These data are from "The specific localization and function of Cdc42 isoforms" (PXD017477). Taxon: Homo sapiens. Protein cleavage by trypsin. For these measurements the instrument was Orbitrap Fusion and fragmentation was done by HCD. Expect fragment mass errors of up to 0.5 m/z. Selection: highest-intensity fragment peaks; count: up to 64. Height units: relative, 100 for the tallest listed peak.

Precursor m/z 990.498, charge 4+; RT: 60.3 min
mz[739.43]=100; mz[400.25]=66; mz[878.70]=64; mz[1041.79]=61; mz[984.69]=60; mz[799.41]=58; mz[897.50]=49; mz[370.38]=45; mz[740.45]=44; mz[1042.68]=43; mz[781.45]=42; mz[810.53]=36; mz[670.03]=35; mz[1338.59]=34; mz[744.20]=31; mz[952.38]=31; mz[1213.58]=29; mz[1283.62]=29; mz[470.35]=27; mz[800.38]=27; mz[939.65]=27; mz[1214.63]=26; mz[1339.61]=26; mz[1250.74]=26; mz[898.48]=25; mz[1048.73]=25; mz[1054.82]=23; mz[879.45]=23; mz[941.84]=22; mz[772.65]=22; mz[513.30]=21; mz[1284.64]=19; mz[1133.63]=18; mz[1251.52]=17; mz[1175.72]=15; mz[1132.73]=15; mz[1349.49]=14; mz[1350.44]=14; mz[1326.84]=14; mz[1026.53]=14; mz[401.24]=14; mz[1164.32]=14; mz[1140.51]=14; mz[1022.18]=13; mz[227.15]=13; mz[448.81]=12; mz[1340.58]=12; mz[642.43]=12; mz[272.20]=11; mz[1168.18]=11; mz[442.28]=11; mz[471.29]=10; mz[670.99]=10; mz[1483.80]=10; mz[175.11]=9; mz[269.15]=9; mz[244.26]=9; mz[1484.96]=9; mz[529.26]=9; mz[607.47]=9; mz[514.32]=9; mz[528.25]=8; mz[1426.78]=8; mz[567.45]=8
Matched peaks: 175.11 (y1 +R) | 513.30 (y4 +LPQ) | 642.43 (y5 +E) | 739.43 (y6 +P) | 370.38 (y6(2+)) | 810.53 (y7 +A) | 897.50 (y8 +S) | 1026.53 (y9 +E) | 1140.51 (y10 +N) | 1338.59 (y12 +PT) | 670.03 (y12(2+)) | 939.65 (y18(2+)) | 1483.80 (y28(2+)) | 1022.18 (y29(3+) +P) | 528.25 (b6) | 799.41 (b9 +SLA) | 1041.79 (b21(2+)) | 1175.72 (b24(2+) +PNG) | 781.45 (b9-H2O) | 400.25 (y3 or b5) | 514.32 (y4+i) | 740.45 (y6+i) | 800.38 (b9+i) | 898.48 (y8+i) | 1339.61 (y12+i)
Peptide call: TGPSGQSLAPPPPPYRQPPGVPNGPSSPTNESAPELPQR (90%)
Matched intensity: 51%; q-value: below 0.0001; Organism: Homo sapiens; Order not fixed by the main ion series: T1-Q6, S7-A9, P12-V21, P22-G24, P25-S27, P28-T29, L36-Q38